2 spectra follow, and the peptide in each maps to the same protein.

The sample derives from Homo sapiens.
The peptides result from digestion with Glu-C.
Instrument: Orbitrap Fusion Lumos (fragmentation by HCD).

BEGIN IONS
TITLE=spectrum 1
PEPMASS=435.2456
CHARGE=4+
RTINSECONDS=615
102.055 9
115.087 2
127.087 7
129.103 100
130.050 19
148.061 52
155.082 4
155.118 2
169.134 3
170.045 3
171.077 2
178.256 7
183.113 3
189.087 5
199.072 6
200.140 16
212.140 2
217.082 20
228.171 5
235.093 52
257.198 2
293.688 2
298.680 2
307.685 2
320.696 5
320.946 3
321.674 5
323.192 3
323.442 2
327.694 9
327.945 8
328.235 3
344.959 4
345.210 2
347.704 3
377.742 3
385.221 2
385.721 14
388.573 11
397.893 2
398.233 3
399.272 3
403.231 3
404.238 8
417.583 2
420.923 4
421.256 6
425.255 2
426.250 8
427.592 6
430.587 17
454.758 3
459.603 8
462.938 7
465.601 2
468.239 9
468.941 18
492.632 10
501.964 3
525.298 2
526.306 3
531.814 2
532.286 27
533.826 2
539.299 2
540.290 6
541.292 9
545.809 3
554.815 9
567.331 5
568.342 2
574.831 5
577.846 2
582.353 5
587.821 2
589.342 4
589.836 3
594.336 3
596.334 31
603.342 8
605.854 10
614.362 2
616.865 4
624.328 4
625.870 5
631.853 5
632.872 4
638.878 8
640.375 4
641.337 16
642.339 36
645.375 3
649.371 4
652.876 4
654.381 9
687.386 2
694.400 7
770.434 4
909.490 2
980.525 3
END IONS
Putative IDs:
- AKKAGGTPRKASGPPVSE - 0.99
Assignments: 148.06 is y1, 235.09 is y2, 200.14 is b2, 328.24 is b3, 399.27 is b4, 614.36 is b7, 307.69 is b7(2+), 533.83 is b11(2+), 605.85 is b13(2+), 404.24 is b13(3+), 654.38 is b14(2+), 468.94 is b15(3+), 501.96 is b16(3+), 130.05 is y1-18, 217.08 is y2-18, 183.11 is b2-17, 298.68 is b7-18(2+), 425.26 is b9-18(2+), 568.34 is b12-18(2+), 645.38 is b14-18(2+), 102.06 is E immonium

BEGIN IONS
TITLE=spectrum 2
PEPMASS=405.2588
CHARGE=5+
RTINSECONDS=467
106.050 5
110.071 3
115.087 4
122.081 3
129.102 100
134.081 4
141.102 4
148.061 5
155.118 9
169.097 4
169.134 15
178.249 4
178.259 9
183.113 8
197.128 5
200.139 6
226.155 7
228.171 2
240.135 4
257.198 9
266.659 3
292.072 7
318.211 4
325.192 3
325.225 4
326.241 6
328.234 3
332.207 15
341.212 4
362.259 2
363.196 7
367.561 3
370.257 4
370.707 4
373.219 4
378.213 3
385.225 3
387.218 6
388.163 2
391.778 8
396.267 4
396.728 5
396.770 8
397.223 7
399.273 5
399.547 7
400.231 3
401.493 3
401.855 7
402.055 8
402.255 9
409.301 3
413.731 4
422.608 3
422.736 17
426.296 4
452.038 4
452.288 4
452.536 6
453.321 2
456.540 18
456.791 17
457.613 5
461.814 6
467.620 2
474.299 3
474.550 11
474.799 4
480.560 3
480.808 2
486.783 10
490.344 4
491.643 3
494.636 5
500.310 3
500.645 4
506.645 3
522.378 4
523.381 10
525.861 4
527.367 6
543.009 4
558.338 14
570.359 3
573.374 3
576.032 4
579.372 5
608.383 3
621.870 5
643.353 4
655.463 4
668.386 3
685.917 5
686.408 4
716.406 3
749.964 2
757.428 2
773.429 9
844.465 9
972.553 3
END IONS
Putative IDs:
- KAPVKKKAAKKAGGTPRKAS - 0.99
Assignments: 106.05 is y1, 558.34 is y5, 716.41 is y7, 773.43 is y8, 387.22 is y8(2+), 844.47 is y9, 422.74 is y9(2+), 972.55 is y10, 486.78 is y10(2+), 621.87 is y13(2+), 685.92 is y14(2+), 457.61 is y14(3+), 749.96 is y15(2+), 500.31 is y15(3+), 543.01 is y16(3+), 576.03 is y17(3+), 608.38 is y18(3+), 200.14 is b2, 426.30 is b8(2+), 461.81 is b9(2+), 525.86 is b10(2+), 573.37 is b17(3+), 378.21 is y8-18(2+), 413.73 is y9-18(2+), 183.11 is b2-17, 401.86 is prec-17(5+), 325.23 is PVK internal, 328.23 is KKA internal, 399.27 is KKAA internal, 453.32 is PVKK internal, 402.06 is prec-17(5+) iso1, 402.26 is prec-17(5+) iso2, 500.65 is y15(3+) iso1

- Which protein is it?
  Histone H1.2 (H1-2, P16403).

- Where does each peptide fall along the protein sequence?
  KAPVKKKAAKKAGGTPRKAS (17-36), AKKAGGTPRKASGPPVSE (25-42).

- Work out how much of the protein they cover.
  Covered residues: 26/213 (12%).